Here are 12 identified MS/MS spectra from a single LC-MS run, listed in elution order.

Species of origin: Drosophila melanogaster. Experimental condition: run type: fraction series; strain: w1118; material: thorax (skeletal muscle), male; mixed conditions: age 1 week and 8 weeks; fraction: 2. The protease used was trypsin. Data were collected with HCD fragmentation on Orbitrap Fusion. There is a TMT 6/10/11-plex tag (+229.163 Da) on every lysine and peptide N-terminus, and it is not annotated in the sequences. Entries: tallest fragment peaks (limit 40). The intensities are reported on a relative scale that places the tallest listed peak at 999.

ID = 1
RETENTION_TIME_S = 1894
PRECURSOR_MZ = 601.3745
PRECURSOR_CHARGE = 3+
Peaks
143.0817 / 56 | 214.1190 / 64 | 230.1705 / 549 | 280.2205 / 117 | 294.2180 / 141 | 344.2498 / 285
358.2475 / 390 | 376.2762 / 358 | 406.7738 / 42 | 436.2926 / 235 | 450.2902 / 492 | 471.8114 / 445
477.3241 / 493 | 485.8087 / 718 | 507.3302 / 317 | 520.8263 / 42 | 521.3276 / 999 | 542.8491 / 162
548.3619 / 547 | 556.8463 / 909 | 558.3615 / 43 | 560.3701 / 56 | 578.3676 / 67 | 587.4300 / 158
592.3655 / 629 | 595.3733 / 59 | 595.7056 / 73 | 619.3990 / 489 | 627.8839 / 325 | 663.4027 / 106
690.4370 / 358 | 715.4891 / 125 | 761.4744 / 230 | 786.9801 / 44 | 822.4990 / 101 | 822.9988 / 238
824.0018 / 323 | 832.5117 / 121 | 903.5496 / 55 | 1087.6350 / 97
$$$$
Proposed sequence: KQPSAAAAAATK
Reliability: 99%
Bonds covered: 11 of 11
Protein: LD07162p (vig, Q9V426)
Organism: Drosophila melanogaster
Fragment matches: 376.2762 = y1, 477.3241 = y2, 548.3619 = y3, 619.3990 = y4, 690.4370 = y5, 761.4744 = y6, 832.5117 = y7, 903.5496 = y8, 1087.6350 = y10, 587.4300 = b1, 294.2180 = b1++, 715.4891 = b2, 358.2475 = b2++, 406.7738 = b3++, 450.2902 = b4++, 485.8087 = b5++, 521.3276 = b6++, 556.8463 = b7++, 592.3655 = b8++, 627.8839 = b9++, 663.4027 = b10++, 595.3733 = prec-H2O+++, 595.7056 = prec-NH3+++, 143.0817 = int. AA, 214.1190 = int. AAA, 230.1705 = whole tag

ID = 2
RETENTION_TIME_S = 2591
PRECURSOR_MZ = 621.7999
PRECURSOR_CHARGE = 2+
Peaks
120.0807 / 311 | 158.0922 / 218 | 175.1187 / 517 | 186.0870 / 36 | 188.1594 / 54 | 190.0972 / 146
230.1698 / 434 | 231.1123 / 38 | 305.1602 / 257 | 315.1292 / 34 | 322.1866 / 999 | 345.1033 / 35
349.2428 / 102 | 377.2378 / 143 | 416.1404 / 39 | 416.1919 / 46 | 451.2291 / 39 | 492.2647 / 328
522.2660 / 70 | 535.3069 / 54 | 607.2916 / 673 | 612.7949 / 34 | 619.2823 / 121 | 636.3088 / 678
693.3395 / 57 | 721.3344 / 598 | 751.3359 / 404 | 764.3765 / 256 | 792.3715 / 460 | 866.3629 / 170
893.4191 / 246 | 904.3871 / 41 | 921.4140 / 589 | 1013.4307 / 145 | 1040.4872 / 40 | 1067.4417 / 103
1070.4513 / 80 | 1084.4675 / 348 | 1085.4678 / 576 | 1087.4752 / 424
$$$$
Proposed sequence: FDDNAEFR
Reliability: 99%
Bonds covered: 7 of 7
Protein: Succinate--CoA ligase [ADP-forming] subunit beta, mitochondrial (ScsbetaA, Q95U38)
Organism: Drosophila melanogaster
Fragment matches: 175.1187 = y1, 322.1866 = y2, 451.2291 = y3, 522.2660 = y4, 636.3088 = y5, 751.3359 = y6, 866.3629 = y7, 377.2378 = b1, 492.2647 = b2, 607.2916 = b3, 721.3344 = b4, 792.3715 = b5, 921.4140 = b6, 158.0922 = y1-NH3, 305.1602 = y2-NH3, 619.2823 = y5-NH3, 904.3871 = b6-NH3, 349.2428 = a1, 693.3395 = a4, 764.3765 = a5, 893.4191 = a6, 612.7949 = prec-H2O++, 186.0870 = int. NA, 315.1292 = int. NAE, 345.1033 = int. DDN, 416.1404 = int. DDNA, 120.0807 = imm. F, 230.1698 = whole tag

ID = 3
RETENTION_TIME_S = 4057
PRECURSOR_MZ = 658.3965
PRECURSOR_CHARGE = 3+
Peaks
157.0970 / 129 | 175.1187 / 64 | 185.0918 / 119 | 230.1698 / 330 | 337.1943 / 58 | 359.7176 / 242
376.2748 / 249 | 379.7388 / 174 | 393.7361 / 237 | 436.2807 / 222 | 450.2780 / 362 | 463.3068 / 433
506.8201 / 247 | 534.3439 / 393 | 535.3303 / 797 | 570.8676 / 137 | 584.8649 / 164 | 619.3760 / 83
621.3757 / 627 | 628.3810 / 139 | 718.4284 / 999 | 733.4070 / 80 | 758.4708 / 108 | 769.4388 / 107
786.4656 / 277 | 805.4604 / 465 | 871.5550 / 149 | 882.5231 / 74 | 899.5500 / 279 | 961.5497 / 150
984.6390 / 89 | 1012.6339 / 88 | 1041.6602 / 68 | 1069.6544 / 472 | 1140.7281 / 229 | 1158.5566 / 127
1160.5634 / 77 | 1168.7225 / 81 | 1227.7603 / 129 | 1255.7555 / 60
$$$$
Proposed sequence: REASLILGVSPSASK
Reliability: 99%
Bonds covered: 11 of 14
Protein: Mitochondrial import inner membrane translocase subunit TIM14 (Tim14, Q9VTJ8)
Organism: Drosophila melanogaster
Fragment matches: 376.2748 = y1, 463.3068 = y2, 534.3439 = y3, 621.3757 = y4, 718.4284 = y5, 359.7176 = y5++, 805.4604 = y6, 961.5497 = y8, 337.1943 = b4++, 786.4656 = b5, 393.7361 = b5++, 899.5500 = b6, 450.2780 = b6++, 1012.6339 = b7, 506.8201 = b7++, 1069.6544 = b8, 535.3303 = b8++, 1168.7225 = b9, 584.8649 = b9++, 1255.7555 = b10, 628.3810 = b10++, 769.4388 = b5-NH3, 882.5231 = b6-NH3, 619.3760 = b10-H2O++, 758.4708 = a5, 871.5550 = a6, 984.6390 = a7, 1041.6602 = a8, 1140.7281 = a9, 1227.7603 = a10, 157.0970 = int. GV, 185.0918 = int. SP, 230.1698 = whole tag

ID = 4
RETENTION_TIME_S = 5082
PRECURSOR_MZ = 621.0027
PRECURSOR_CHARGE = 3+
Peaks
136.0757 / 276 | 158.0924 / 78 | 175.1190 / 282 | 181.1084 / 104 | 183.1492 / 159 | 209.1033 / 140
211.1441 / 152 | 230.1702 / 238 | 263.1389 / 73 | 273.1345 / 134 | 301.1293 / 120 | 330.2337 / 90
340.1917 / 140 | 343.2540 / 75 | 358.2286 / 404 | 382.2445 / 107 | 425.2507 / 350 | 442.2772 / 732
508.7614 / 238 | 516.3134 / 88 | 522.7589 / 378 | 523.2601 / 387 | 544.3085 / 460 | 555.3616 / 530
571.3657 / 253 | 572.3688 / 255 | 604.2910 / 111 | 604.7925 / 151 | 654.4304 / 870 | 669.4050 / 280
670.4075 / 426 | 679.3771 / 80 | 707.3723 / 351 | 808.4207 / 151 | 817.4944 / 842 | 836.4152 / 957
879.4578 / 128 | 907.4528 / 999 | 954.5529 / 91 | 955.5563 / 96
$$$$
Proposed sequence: QWYEAHYVLPLGR
Reliability: 99%
Bonds covered: 10 of 12
Protein: Small ribosomal subunit protein eS8 (RpS8, Q8MLY8)
Organism: Drosophila melanogaster
Fragment matches: 175.1190 = y1, 442.2772 = y4, 555.3616 = y5, 654.4304 = y6, 817.4944 = y7, 954.5529 = y8, 358.2286 = b1, 544.3085 = b2, 707.3723 = b3, 836.4152 = b4, 907.4528 = b5, 522.7589 = b6++, 604.2910 = b7++, 158.0924 = y1-NH3, 425.2507 = y4-NH3, 330.2337 = a1, 516.3134 = a2, 679.3771 = a3, 808.4207 = a4, 879.4578 = a5, 181.1084 = int. AH-CO, 183.1492 = int. LP-CO, 209.1033 = int. AH, 211.1441 = int. LP, 263.1389 = int. YV, 273.1345 = int. HY-CO, 301.1293 = int. HY, 136.0757 = imm. Y, 230.1702 = whole tag, 523.2601 = b6++ iso1, 604.7925 = b7++ iso1, 955.5563 = y8 iso1

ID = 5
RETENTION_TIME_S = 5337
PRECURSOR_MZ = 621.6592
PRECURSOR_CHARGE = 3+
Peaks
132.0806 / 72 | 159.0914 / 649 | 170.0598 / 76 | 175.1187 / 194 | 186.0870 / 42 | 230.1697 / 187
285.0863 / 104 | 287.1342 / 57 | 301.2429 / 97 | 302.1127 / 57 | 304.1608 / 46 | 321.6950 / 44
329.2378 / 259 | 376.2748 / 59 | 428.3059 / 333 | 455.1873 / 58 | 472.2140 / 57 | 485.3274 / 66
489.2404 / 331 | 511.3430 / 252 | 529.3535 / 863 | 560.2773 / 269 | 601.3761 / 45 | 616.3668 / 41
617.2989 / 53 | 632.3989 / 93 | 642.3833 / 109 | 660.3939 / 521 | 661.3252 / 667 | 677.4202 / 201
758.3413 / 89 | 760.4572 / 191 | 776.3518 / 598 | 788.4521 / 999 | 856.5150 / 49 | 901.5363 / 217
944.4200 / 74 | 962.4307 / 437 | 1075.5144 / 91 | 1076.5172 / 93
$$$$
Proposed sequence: VVTMQIWDTAGQER
Reliability: 99%
Bonds covered: 12 of 13
Protein: Ras-related protein Rab7 (Rab7, O76742)
Organism: Drosophila melanogaster
Fragment matches: 175.1187 = y1, 304.1608 = y2, 489.2404 = y4, 560.2773 = y5, 661.3252 = y6, 776.3518 = y7, 962.4307 = y8, 1075.5144 = y9, 329.2378 = b1, 428.3059 = b2, 529.3535 = b3, 660.3939 = b4, 788.4521 = b5, 901.5363 = b6, 287.1342 = y2-NH3, 472.2140 = y4-NH3, 758.3413 = y7-H2O, 944.4200 = y8-H2O, 511.3430 = b3-H2O, 642.3833 = b4-H2O, 301.2429 = a1, 632.3989 = a4, 760.4572 = a5, 186.0870 = int. GQ, 302.1127 = int. WD, 159.0914 = imm. W, 230.1697 = whole tag, 1076.5172 = y9 iso1

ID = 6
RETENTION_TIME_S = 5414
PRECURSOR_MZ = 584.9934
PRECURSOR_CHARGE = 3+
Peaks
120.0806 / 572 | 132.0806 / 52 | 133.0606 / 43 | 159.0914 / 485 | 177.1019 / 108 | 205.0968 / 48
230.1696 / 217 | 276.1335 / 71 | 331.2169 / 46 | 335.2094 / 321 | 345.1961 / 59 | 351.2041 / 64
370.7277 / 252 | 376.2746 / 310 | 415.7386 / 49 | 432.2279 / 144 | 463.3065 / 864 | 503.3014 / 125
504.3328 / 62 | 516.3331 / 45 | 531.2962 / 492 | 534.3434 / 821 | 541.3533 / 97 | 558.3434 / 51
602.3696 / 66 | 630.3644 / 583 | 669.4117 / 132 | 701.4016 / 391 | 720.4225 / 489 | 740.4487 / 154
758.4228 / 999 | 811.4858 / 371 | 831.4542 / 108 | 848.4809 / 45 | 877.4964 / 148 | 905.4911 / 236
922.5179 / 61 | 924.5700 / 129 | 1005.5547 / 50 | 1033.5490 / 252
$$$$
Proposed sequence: DSVVAGFQWASK
Reliability: 99%
Bonds covered: 11 of 11
Protein: Eukaryotic translation elongation factor 2 (eEF2, P13060)
Organism: Drosophila melanogaster
Fragment matches: 376.2746 = y1, 463.3065 = y2, 534.3434 = y3, 720.4225 = y4, 848.4809 = y5, 345.1961 = b1, 432.2279 = b2, 531.2962 = b3, 630.3644 = b4, 701.4016 = b5, 758.4228 = b6, 905.4911 = b7, 1033.5490 = b8, 516.3331 = y3-H2O, 831.4542 = y5-NH3, 415.7386 = y5-H2O++, 503.3014 = a3, 602.3696 = a4, 877.4964 = a7, 1005.5547 = a8, 177.1019 = int. GF-CO, 205.0968 = int. GF, 276.1335 = int. FQ, 120.0806 = imm. F, 159.0914 = imm. W, 230.1696 = whole tag

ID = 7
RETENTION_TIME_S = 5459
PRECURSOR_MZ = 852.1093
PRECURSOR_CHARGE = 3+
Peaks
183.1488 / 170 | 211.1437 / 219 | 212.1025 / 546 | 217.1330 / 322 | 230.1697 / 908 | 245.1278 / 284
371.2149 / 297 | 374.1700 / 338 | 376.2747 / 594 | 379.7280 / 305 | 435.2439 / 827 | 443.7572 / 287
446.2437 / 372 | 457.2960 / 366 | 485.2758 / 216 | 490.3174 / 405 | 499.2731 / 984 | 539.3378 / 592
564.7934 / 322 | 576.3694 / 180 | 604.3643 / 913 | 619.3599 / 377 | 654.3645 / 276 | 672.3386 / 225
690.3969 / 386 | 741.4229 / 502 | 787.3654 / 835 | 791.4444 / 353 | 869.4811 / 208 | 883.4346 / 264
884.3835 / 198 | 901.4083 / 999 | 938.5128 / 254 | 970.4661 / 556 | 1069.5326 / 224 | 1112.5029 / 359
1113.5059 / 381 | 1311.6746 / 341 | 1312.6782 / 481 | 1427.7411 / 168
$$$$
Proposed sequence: GVAFHQQMPLFVSGGDDYK
Reliability: 99%
Bonds covered: 12 of 18
Protein: Coatomer subunit alpha (alphaCOP, O77285)
Organism: Drosophila melanogaster
Fragment matches: 376.2747 = y1, 539.3378 = y2, 654.3645 = y3, 883.4346 = y6, 970.4661 = y7, 1069.5326 = y8, 457.2960 = b3, 604.3643 = b4, 741.4229 = b5, 371.2149 = b5++, 869.4811 = b6, 435.2439 = b6++, 499.2731 = b7++, 564.7934 = b8++, 1311.6746 = y10-H2O, 576.3694 = a4, 183.1488 = int. PL-CO, 211.1437 = int. PL, 230.1697 = whole tag, 1312.6782 = y10-H2O iso1

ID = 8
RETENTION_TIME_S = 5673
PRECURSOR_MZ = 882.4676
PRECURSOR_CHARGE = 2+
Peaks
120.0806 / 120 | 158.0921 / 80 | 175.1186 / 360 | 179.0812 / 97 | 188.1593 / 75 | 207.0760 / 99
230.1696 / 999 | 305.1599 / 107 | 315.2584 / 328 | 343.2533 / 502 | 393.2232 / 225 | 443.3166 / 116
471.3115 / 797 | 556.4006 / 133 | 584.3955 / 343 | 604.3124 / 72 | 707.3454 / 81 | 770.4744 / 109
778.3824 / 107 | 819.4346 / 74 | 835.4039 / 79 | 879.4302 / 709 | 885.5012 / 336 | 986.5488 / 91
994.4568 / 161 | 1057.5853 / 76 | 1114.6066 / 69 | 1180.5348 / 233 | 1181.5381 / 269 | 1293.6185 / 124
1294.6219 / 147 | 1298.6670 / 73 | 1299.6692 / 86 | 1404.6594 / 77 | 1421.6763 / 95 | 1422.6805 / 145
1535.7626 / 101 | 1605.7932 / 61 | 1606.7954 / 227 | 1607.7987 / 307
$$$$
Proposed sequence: LQIWDTAGQEAFR
Reliability: 99%
Bonds covered: 10 of 12
Protein: Ras-related protein Rab-2 (Rab2, O18333)
Organism: Drosophila melanogaster
Fragment matches: 175.1186 = y1, 393.2232 = y3, 707.3454 = y6, 778.3824 = y7, 879.4302 = y8, 994.4568 = y9, 1180.5348 = y10, 1293.6185 = y11, 1421.6763 = y12, 343.2533 = b1, 471.3115 = b2, 584.3955 = b3, 770.4744 = b4, 885.5012 = b5, 986.5488 = b6, 1057.5853 = b7, 1114.6066 = b8, 158.0921 = y1-NH3, 305.1599 = y2-NH3, 1404.6594 = y12-NH3, 315.2584 = a1, 443.3166 = a2, 556.4006 = a3, 120.0806 = imm. F, 230.1696 = whole tag, 1181.5381 = y10 iso1, 1294.6219 = y11 iso1, 1422.6805 = y12 iso1

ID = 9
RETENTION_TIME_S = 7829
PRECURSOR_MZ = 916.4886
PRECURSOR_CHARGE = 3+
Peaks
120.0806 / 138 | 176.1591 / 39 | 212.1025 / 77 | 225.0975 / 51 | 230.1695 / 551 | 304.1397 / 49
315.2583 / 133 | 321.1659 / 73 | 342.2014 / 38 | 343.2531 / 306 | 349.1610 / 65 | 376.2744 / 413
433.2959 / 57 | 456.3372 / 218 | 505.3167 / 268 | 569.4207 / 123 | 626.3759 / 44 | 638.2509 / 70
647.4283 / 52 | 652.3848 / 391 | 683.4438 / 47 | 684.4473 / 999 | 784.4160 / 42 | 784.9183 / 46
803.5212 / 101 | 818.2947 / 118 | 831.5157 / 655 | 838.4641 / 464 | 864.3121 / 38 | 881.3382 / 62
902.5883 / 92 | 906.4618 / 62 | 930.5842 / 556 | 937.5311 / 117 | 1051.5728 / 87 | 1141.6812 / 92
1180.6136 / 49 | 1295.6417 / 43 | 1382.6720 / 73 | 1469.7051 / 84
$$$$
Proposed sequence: IILDFVPNHSSDENVWFEK
Reliability: 99%
Bonds covered: 17 of 18
Protein: Maltase A2 (Mal-A2, P07191)
Organism: Drosophila melanogaster
Fragment matches: 376.2744 = y1, 505.3167 = y2, 652.3848 = y3, 838.4641 = y4, 937.5311 = y5, 1051.5728 = y6, 1180.6136 = y7, 1295.6417 = y8, 1382.6720 = y9, 1469.7051 = y10, 343.2531 = b1, 456.3372 = b2, 569.4207 = b3, 684.4473 = b4, 831.5157 = b5, 930.5842 = b6, 1141.6812 = b8, 784.4160 = b12++, 315.2583 = a1, 803.5212 = a5, 902.5883 = a6, 212.1025 = int. PN, 225.0975 = int. HS, 342.2014 = int. ILD, 349.1610 = int. PNH, 638.2509 = int. PNHSSD, 120.0806 = imm. F, 230.1695 = whole tag, 784.9183 = b12++ iso1

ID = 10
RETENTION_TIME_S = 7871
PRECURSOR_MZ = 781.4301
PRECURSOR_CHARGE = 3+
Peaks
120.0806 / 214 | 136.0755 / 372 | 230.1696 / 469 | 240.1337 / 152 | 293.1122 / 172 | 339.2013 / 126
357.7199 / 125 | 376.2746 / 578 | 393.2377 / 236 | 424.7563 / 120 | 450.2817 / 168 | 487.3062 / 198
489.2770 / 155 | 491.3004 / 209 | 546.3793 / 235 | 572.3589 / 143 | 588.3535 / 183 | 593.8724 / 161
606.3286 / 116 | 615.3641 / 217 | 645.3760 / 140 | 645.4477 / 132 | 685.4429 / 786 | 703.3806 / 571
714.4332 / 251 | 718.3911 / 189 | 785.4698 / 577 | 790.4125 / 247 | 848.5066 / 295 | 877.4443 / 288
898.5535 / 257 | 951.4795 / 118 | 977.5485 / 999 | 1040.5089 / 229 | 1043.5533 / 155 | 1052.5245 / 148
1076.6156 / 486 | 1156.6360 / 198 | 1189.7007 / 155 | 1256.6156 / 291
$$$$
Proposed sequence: LTAGLYEVIIYSSPDDK
Reliability: 99%
Bonds covered: 13 of 16
Fragment matches: 376.2746 = y1, 491.3004 = y2, 606.3286 = y3, 703.3806 = y4, 790.4125 = y5, 877.4443 = y6, 1040.5089 = y7, 572.3589 = b4, 685.4429 = b5, 848.5066 = b6, 977.5485 = b7, 1076.6156 = b8, 1189.7007 = b9, 293.1122 = int. YE, 136.0755 = imm. Y, 230.1696 = whole tag

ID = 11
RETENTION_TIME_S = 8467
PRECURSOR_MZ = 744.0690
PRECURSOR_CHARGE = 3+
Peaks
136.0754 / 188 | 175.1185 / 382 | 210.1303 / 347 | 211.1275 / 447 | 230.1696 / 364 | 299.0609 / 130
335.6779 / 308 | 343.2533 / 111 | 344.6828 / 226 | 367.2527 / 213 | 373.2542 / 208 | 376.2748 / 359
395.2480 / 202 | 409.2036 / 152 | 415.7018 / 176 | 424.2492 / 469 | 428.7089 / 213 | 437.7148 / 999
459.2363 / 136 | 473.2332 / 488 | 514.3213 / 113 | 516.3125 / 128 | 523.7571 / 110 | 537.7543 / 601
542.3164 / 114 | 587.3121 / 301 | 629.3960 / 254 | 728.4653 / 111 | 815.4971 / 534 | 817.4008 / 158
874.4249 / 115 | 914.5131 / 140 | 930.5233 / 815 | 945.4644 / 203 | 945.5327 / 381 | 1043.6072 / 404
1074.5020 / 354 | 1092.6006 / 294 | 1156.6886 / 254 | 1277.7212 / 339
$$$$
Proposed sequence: GHYTEGAELIDSVLEVLR
Reliability: 99%
Bonds covered: 14 of 17
Protein: Tubulin beta chain (betaTub97EF, Q9VAX7)
Organism: Drosophila melanogaster
Fragment matches: 175.1185 = y1, 516.3125 = y4, 629.3960 = y5, 728.4653 = y6, 815.4971 = y7, 930.5233 = y8, 1043.6072 = y9, 1156.6886 = y10, 424.2492 = b2, 587.3121 = b3, 344.6828 = b4++, 817.4008 = b5, 409.2036 = b5++, 874.4249 = b6, 437.7148 = b6++, 945.4644 = b7, 473.2332 = b7++, 1074.5020 = b8, 537.7543 = b8++, 335.6779 = b4-H2O++, 428.7089 = b6-H2O++, 136.0754 = imm. Y, 230.1696 = whole tag

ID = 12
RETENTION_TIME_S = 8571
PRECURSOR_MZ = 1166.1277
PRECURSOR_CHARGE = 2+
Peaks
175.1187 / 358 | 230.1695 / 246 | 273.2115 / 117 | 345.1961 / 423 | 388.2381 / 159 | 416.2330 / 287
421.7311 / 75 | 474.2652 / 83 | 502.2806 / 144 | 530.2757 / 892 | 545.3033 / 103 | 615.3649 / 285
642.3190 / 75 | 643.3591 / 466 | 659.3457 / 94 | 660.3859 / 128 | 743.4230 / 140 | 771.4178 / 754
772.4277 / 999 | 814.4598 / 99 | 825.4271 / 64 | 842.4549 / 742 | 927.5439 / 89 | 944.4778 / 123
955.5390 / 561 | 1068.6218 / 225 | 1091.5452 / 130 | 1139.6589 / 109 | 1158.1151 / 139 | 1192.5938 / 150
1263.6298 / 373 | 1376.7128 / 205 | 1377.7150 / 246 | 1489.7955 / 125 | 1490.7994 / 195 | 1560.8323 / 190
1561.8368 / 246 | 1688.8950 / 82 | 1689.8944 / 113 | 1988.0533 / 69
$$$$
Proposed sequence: DANLQALIATFGDINAAVER
Reliability: 99%
Bonds covered: 16 of 19
Protein: Ubiquilin-like protein (Ubqn, Q9VWD9)
Organism: Drosophila melanogaster
Fragment matches: 175.1187 = y1, 474.2652 = y4, 545.3033 = y5, 659.3457 = y6, 772.4277 = y7, 944.4778 = y9, 1091.5452 = y10, 1192.5938 = y11, 1263.6298 = y12, 1376.7128 = y13, 1489.7955 = y14, 1560.8323 = y15, 1688.8950 = y16, 345.1961 = b1, 416.2330 = b2, 530.2757 = b3, 643.3591 = b4, 771.4178 = b5, 842.4549 = b6, 955.5390 = b7, 1068.6218 = b8, 1139.6589 = b9, 642.3190 = y6-NH3, 825.4271 = b6-NH3, 388.2381 = a2, 502.2806 = a3, 615.3649 = a4, 743.4230 = a5, 814.4598 = a6, 927.5439 = a7, 230.1695 = whole tag, 1377.7150 = y13 iso1, 1490.7994 = y14 iso1, 1561.8368 = y15 iso1, 1689.8944 = y16 iso1